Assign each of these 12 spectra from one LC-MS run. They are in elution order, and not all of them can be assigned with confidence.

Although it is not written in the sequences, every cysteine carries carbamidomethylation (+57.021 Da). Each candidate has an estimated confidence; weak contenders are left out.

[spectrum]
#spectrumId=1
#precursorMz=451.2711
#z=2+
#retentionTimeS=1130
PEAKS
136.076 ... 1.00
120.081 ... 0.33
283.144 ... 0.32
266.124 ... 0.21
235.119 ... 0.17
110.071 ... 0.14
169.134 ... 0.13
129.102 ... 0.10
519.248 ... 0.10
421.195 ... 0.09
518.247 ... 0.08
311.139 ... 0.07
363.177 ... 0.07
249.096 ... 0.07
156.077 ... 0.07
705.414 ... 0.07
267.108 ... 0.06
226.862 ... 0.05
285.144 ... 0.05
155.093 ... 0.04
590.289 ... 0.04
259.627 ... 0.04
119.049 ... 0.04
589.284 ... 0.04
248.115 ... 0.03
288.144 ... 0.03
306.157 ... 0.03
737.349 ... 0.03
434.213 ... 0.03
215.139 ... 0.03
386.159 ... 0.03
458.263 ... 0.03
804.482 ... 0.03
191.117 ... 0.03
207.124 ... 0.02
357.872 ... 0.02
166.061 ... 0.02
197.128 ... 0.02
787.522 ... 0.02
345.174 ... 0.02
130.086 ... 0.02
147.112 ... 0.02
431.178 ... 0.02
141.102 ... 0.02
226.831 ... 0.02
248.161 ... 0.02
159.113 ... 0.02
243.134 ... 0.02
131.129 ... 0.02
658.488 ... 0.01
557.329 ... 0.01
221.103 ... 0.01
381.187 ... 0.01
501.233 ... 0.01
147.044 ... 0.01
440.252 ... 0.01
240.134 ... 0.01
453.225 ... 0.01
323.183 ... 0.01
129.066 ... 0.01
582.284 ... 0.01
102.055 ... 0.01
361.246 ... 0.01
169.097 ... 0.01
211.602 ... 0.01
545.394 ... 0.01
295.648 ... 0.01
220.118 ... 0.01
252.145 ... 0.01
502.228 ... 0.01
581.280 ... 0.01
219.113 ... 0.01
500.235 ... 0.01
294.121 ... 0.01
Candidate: PVSEKITK
Estimated confidence: low
Peak identities:
ion	m/z
Imm-E	102.055
y1-H2O	129.102
y1-NH3	130.086
y1	147.112
a2	169.134
b2	197.128
y2	248.161
y3	361.246
y6	705.414
y7	804.482

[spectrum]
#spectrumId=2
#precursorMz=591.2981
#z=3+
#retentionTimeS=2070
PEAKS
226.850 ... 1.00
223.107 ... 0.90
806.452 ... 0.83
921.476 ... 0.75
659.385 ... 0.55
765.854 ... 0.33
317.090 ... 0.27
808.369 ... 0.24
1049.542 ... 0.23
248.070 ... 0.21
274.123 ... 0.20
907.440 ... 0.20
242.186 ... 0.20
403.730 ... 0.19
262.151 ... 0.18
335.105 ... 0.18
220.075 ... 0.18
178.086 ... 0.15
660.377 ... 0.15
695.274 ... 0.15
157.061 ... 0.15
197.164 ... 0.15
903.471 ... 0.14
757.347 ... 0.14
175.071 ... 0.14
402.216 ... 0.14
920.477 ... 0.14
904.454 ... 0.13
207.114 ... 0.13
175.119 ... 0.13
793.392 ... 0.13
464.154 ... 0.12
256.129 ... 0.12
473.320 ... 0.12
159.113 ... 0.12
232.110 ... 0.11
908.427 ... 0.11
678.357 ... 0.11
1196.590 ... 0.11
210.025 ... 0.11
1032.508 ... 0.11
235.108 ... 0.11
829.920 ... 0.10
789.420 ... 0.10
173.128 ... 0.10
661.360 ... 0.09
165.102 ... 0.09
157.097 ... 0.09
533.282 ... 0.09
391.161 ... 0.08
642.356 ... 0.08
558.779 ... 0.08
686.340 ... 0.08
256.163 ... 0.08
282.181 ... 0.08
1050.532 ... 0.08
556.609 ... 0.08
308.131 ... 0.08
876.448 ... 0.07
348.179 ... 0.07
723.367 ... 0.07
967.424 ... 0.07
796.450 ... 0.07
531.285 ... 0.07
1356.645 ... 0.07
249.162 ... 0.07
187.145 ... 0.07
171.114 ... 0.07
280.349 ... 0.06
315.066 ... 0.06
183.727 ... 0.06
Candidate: LKCSSFQN(deam)FGERAVK
Estimated confidence: high
PTMs: deamidation on N8 | Monoisotopic mass: 1770.8723 Da | Intensity explained: 39% | Bonds covered: 9 of 14 | From protein: Albumin (ALB, P35747) | Organism: Equus caballus
Peak identities:
ion	m/z
y3^2+	159.113
b2	242.186
int. CSS-H2O	317.090
int. CSS	335.105
int. FQN(deam)	391.161
b3	402.216
y7^2+	403.730
y4	473.320
y6-NH3	642.356
y6	659.385
y13-NH3^2+	757.347
y13^2+	765.854
y7-NH3	789.420
y7	806.452
y8-H2O	903.471
y8-NH3	904.454
y8	921.476
y9-NH3	1032.508
y9	1049.542
y10	1196.590

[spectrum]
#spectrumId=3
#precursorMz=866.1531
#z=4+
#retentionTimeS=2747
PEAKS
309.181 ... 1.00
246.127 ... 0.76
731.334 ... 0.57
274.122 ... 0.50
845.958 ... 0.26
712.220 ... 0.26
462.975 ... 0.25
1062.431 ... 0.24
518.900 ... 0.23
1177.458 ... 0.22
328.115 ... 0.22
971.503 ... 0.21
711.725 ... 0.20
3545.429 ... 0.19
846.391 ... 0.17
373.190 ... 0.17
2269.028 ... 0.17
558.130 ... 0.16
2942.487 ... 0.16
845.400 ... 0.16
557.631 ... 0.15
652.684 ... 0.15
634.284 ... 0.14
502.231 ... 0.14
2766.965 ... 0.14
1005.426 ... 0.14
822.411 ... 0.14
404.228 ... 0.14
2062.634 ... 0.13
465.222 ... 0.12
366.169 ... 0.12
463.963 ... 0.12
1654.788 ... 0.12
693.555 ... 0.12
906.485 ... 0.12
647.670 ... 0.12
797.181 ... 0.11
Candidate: CLVEKGDVAFVKHQTVEQNTDGCNPDDWAK selected as M+1
Estimated confidence: fairly high
PTMs: only the fixed ones | Monoisotopic mass: 3459.5824 Da | Intensity explained: 43% | Bonds covered: 11 of 29 | From protein: Serotransferrin (TF, A0A5F5PPA5) | Organism: Equus caballus
Peak identities:
ion	m/z
a2	246.127
b2	274.122
int. PDD	328.115
y6^2+	366.169
b3	373.190
y3	404.228
b4	502.231
y5	634.284
b17^3+	647.670
y6	731.334
b16^2+	906.485
y8	1005.426
y9	1062.431
y10	1177.458

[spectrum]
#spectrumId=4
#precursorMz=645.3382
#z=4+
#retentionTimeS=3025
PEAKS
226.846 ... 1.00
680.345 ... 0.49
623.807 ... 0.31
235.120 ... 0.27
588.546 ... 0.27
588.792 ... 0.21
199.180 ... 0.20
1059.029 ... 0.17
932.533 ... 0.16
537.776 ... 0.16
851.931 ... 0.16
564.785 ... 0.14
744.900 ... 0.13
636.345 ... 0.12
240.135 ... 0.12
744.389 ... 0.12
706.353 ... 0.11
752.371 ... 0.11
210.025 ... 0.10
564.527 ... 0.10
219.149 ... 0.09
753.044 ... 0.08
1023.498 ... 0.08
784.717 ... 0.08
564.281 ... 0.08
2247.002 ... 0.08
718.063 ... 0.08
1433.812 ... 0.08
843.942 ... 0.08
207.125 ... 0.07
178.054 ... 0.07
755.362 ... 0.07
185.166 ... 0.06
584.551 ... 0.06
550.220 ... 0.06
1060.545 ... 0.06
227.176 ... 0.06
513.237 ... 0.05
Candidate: LLPHADEVSQKIGDNMRELQQR selected as M+1
Estimated confidence: fairly high
PTMs: none | Monoisotopic mass: 2576.3129 Da | Intensity explained: 44% | Bonds covered: 9 of 21 | From protein: Apolipoprotein A-IV (APOA4, F6RZ27) | Organism: Equus caballus
Peak identities:
ion	m/z
a2	199.180
b2	227.176
y8^2+	537.776
y19^4+	564.281
y19^4+ M+1	564.527
y20^4+	588.546
y20^4+ M+1	588.792
y10^2+	623.807
y11^2+	680.345
y18^3+	706.353
y12^2+	744.389
y14^2+	851.931
y17^2+	1023.498
y18^2+	1059.029

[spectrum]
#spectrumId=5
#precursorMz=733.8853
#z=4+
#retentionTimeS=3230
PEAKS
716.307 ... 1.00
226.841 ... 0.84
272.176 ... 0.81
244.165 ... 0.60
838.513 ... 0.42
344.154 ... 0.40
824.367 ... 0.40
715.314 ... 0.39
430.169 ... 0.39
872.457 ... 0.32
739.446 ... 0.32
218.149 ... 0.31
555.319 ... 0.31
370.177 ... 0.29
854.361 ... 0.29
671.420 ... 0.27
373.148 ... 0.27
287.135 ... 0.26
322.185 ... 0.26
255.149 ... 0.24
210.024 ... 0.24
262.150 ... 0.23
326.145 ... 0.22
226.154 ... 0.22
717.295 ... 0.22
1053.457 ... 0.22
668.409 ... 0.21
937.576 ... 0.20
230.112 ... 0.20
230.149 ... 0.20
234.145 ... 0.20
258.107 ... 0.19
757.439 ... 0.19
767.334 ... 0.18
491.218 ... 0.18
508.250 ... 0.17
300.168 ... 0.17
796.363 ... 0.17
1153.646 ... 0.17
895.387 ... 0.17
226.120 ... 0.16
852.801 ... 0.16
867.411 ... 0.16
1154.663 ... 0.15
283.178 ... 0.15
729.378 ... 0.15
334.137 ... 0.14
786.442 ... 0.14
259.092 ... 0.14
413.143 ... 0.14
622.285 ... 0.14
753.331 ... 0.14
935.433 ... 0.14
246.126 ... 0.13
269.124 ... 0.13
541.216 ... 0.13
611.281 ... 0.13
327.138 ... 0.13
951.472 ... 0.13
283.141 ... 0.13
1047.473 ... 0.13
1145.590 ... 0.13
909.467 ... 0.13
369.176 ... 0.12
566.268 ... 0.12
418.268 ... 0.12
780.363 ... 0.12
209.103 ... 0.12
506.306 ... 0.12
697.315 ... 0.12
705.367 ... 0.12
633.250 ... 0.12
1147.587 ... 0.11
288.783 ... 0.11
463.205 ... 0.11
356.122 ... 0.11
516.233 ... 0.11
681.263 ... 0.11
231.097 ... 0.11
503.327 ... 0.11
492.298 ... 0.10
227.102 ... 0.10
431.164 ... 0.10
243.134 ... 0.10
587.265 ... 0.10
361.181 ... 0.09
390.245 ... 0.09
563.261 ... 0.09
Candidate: WITKQQNSQGGFSSTQDTVVALHALSK selected as M+1
Estimated confidence: medium
Peak identities:
ion	m/z
y2	234.145
a2	272.176
b2	300.168
y4	418.268
y5	555.319
y6	668.409
precursor-NH3^4+	729.378
y7	739.446
y8	838.513
y17-NH3^2+	872.457
y18^2+	909.467
y9	937.576
y11	1153.646

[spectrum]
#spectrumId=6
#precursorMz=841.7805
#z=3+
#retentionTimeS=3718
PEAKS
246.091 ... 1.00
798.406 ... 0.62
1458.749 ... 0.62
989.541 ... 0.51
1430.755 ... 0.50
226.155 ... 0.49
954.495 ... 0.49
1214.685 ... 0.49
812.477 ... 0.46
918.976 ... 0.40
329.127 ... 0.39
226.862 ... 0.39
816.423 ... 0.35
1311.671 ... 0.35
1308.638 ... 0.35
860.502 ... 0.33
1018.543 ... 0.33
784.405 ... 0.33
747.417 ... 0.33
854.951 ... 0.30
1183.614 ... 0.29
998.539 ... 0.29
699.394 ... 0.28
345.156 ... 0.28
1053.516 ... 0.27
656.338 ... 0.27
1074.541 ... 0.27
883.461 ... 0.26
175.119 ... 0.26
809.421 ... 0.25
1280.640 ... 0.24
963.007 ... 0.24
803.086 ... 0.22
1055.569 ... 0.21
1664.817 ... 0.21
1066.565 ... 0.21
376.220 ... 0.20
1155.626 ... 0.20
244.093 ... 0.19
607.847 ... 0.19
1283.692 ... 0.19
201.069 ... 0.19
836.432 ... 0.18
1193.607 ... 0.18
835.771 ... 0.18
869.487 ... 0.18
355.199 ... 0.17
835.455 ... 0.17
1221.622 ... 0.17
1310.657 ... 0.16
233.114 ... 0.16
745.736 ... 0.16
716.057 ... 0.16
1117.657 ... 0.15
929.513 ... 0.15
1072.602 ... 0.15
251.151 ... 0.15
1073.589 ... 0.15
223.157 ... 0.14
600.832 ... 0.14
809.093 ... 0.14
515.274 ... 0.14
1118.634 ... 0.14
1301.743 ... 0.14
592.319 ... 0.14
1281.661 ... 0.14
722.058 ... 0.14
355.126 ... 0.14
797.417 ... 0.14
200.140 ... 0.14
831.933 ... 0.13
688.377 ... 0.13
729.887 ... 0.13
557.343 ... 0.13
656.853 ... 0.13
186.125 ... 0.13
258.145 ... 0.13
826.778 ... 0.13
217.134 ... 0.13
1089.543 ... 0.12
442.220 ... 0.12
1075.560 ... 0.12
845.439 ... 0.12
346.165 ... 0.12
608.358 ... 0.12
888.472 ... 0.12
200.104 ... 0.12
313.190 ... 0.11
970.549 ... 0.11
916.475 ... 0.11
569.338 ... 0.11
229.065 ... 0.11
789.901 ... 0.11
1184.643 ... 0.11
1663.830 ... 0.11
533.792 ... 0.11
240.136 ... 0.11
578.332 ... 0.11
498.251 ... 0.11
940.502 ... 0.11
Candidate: TSRLVCQATGFSPKEISVSWLR selected as M+1
Estimated confidence: high
PTMs: only the fixed ones | Monoisotopic mass: 2521.3111 Da | Intensity explained: 25% | Bonds covered: 11 of 21 | From protein: Ig mu chain C region (IGHM, A0A3Q2H908) | Organism: Equus caballus
Peak identities:
ion	m/z
y1	175.119
int. SPK	313.190
int. PKE	355.199
b5	557.343
y10^2+	607.847
y6	747.417
b15^2+	831.933
precursor-H2O^3+	835.455
precursor-NH3^3+	835.771
b7	845.439
y7	860.502
b16^2+	888.472
b8	916.475
y8	989.541
b10	1074.541
y9	1117.657
a11	1193.607
y10	1214.685
b11	1221.622
a12	1280.640
y11-H2O	1283.692
y11	1301.743
b12	1308.638
y12-H2O	1430.755

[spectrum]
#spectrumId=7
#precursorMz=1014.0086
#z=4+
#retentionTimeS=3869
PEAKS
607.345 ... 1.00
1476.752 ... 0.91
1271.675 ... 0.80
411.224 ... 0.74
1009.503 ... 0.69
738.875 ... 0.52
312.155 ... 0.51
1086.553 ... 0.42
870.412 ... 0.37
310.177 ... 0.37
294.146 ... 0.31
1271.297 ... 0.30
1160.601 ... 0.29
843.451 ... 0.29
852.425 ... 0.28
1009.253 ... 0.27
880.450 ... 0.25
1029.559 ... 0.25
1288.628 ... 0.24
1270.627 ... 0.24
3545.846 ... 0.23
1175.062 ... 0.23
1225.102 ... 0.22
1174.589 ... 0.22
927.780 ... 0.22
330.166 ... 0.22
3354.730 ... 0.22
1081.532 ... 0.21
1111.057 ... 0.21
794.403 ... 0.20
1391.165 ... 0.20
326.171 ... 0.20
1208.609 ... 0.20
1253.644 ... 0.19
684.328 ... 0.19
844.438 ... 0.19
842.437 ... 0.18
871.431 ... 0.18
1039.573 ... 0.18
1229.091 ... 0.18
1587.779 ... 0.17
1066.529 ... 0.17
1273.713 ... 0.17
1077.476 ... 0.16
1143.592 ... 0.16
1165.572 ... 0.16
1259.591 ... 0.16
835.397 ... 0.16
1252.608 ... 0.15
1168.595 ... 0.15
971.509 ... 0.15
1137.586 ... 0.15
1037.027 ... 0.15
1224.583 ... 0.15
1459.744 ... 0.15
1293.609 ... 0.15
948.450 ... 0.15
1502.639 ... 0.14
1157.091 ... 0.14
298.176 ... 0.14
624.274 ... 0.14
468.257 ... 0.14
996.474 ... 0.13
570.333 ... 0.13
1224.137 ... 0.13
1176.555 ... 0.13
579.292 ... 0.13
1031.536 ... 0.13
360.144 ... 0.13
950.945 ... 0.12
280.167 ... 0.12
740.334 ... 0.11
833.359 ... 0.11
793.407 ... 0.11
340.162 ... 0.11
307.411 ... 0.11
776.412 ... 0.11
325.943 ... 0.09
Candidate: EISVSWLRDGKPVESGFTTEEVQPQNKESWPVTYK selected as M+2
Estimated confidence: low
Could also be: EISVSWLRDGKPVESGFTTEEVQ(deam)PQNKESWPVTYK selected as M+1 (low)
Either deamidation, or the instrument picked a heavier isotope.
From protein: Ig mu chain C region (IGHM, A0A3Q2H908) | Organism: Equus caballus
Peak identities, taking the likeliest candidate:
ion	m/z
int. PVT-H2O	280.167
int. PVT	298.176
y2	310.177
b3-H2O	312.155
int. PVE	326.171
b3	330.166
int. PQN	340.162
y3	411.224
int. PQNK	468.257
y5	607.345
b6-H2O	684.328
y12^2+	738.875
y6-NH3	776.412
y13-NH3^2+	794.403
b15^2+	842.437
y14-H2O^2+	843.451
y14^2+	852.425
y7	880.450
precursor-NH3^4+	1009.253
y8	1009.503
b19-NH3^2+	1037.027
b9	1086.553
y9	1137.586
b10	1143.592
b21-H2O^2+	1165.572
b21^2+	1174.589
b11-H2O	1253.644
b11	1271.675
y12-NH3	1459.744
y12	1476.752
y13-NH3	1587.779

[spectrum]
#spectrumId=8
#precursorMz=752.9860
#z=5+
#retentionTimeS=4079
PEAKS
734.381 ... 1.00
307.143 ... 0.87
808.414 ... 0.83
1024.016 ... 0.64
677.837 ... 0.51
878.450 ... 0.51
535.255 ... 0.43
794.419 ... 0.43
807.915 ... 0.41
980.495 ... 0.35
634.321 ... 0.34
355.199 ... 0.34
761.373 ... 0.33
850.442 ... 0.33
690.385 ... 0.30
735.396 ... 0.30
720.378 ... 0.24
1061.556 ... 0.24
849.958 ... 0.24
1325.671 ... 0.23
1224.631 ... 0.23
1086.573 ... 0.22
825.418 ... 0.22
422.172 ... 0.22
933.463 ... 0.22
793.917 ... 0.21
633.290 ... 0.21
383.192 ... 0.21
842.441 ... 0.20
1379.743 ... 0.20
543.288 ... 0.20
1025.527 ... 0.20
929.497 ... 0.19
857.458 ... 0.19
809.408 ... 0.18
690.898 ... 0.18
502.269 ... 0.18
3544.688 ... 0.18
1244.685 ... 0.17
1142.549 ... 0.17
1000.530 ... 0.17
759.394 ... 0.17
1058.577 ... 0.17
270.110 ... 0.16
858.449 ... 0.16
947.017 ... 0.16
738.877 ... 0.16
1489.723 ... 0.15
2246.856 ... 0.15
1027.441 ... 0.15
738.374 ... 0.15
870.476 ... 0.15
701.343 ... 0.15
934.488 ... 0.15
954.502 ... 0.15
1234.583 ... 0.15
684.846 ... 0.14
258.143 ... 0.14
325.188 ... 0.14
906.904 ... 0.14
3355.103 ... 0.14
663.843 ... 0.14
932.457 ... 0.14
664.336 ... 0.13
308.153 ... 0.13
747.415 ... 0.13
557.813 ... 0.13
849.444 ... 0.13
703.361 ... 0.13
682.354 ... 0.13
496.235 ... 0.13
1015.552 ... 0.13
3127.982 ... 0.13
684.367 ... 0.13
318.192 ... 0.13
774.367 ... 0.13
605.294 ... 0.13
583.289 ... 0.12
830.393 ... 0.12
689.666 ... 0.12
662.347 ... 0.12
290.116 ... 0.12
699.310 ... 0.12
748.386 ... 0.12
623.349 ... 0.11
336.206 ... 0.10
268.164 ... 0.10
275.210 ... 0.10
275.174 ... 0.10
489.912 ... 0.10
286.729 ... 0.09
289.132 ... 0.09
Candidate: HVVCHKPQVPN(deam)GIFVSGFGPLYTYKDAIVLDCK selected as M+1
Estimated confidence: fairly high
PTMs: deamidation on N11 | Monoisotopic mass: 3758.8953 Da | Intensity explained: 52% | Bonds covered: 23 of 32 | From protein: Complement component 4 binding protein alpha (C4BPA, A0A3Q2HVB6) | Organism: Equus caballus
Peak identities:
ion	m/z
int. GPL	268.164
int. PN(deam)G	270.110
y2-H2O	289.132
y2-NH3	290.116
y2	307.143
b3-H2O	318.192
int. PQV	325.188
b3	336.206
int. PN(deam)GI	383.192
y3	422.172
b4	496.235
y4	535.255
b9^2+	543.288
b10-NH3^2+	583.289
a5	605.294
b5	633.290
y5	634.321
b12^2+	677.837
b20^3+	720.378
b13^2+	734.381
y6	747.415
b6	761.373
b14^2+	807.915
b14^2+ M+1	808.414
y14^2+	849.958
b15^2+	857.458
b7	858.449
y15^2+	878.450
y8	933.463
y17^2+	980.495
y27^3+	1000.530
y18^2+	1024.016
y9	1061.556
y10	1224.631
y11	1325.671

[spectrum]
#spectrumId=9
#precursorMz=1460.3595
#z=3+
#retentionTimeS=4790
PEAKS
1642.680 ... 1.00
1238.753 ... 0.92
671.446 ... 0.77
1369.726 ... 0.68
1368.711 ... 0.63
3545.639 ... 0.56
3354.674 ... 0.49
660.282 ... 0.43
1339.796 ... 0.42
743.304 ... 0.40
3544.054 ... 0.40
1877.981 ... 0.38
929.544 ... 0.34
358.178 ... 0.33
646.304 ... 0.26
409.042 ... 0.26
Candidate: TYEATLEKCCAEADPPACYATVFDQFTPLVEEPKSLVK selected as M+1
Estimated confidence: low
Peak identities:
ion	m/z
int. PPACYA	660.282
y6	671.446
y8	929.544
y11	1238.753
y12	1339.796
y24^2+	1368.711
b14	1642.680

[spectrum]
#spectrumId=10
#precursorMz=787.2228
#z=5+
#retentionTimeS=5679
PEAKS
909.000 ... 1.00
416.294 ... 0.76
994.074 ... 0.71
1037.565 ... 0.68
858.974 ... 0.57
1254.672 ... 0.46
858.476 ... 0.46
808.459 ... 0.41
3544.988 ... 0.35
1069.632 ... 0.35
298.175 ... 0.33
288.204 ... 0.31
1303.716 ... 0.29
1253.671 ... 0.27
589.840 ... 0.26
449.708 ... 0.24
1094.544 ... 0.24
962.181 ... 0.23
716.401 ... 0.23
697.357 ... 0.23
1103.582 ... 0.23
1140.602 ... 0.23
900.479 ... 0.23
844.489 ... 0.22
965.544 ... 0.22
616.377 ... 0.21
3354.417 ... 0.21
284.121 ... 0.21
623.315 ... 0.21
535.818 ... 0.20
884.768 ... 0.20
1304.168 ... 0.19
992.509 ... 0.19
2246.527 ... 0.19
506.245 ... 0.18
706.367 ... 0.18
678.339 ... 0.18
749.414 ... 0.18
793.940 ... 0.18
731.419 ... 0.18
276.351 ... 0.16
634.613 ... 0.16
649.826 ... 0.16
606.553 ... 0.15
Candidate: LTTPTYGDLNHLVSLTMSGITTSLRFPGQLNADLRK selected as M+1
Estimated confidence: low
Peak identities:
ion	m/z
b3-H2O	298.175
y3	416.294
y6	716.401
y15^2+	858.476
y15^2+ M+1	858.974
y16-NH3^2+	900.479
y16^2+	909.000
y17^2+	965.544
y19^2+	1037.565
y23^2+	1253.671

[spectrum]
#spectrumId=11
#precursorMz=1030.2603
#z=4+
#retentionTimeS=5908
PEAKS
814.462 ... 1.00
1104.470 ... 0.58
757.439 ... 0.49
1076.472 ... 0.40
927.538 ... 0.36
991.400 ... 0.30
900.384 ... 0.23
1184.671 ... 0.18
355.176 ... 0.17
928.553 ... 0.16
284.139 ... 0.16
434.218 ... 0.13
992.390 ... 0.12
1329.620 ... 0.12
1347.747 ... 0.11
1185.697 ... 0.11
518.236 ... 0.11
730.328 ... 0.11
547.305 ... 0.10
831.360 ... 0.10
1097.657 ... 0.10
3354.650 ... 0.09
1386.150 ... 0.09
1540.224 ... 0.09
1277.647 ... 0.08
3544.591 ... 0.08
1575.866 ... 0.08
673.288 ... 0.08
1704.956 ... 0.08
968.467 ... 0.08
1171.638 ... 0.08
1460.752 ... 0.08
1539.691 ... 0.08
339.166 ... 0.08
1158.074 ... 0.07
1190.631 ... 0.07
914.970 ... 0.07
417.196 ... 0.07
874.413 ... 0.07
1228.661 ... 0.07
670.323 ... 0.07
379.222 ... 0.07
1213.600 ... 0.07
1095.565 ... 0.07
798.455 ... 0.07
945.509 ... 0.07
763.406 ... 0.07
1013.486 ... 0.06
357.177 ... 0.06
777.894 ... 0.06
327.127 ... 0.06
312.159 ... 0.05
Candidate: SGAGREDSACIPWAYYSTVDQVKDLYSGLIGPLIVCR selected as M+1
Estimated confidence: fairly high
Could also be: SGAGREDSACIPWAYYSTVDQ(deam)VKDLYSGLIGPLIVCR (very low)
Either deamidation, or the instrument picked a heavier isotope.
PTMs: only the fixed ones | Monoisotopic mass: 4116.0085 Da | Intensity explained: 55% | Bonds covered: 13 of 36 | From protein: Ceruloplasmin (CP, F6PQ46) | Organism: Equus caballus
Peak identities, taking the likeliest candidate:
ion	m/z
int. PW	284.139
int. PWA	355.176
y6^2+	379.222
y3-NH3	417.196
y3	434.218
y4	547.305
b7	673.288
y6	757.439
y7	814.462
b9	831.360
y8	927.538
b10	991.400
y10	1097.657
b11	1104.470
y11	1184.671
y12	1347.747
y14	1575.866

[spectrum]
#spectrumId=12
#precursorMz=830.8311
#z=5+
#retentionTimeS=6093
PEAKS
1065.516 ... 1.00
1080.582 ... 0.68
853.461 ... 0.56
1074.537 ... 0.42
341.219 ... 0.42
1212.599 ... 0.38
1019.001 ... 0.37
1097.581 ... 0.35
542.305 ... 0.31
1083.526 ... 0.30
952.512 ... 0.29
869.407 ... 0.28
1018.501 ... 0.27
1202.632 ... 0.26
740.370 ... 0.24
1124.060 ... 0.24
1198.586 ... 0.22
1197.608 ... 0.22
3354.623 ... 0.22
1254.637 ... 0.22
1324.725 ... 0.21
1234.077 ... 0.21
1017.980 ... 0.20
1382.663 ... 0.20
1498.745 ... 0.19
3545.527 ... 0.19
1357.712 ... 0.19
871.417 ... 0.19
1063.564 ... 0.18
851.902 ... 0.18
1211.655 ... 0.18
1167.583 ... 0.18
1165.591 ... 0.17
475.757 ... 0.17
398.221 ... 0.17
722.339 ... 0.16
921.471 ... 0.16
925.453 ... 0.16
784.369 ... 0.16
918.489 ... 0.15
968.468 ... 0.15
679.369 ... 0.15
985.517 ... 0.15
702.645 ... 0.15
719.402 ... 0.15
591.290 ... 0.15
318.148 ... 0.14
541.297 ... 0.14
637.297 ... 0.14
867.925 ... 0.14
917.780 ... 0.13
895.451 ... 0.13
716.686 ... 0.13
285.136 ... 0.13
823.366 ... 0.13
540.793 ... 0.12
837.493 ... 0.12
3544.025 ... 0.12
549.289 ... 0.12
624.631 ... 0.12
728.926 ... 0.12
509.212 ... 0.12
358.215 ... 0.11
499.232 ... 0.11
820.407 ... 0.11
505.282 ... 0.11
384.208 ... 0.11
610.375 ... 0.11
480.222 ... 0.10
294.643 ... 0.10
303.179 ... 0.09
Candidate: NLLIFHVDQPFLFVLWDQQHKFPVFMGRVYDPMA selected as M+2
Estimated confidence: fairly high
PTMs: none | Monoisotopic mass: 4147.1005 Da | Intensity explained: 21% | Bonds covered: 9 of 33 | From protein: Serpin family G member 1 (SERPING1, F7CZW9) | Organism: Equus caballus
Peak identities:
ion	m/z
y3	318.148
b3	341.219
b9^2+	540.793
b9^2+ M+1	541.297
b12^2+	719.402
y14-H2O^2+	820.407
b7	837.493
b8	952.512
b9-NH3	1063.564
b9	1080.582
y18^2+	1083.526
b11	1324.725
y12	1382.663

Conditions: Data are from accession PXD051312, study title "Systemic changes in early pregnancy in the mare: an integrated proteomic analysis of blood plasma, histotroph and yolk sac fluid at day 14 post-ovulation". This one is from Equus caballus. The sample: health: non-pregnant; time: day 14 post-ovulation. Digestion enzyme: trypsin. Fragmented using HCD.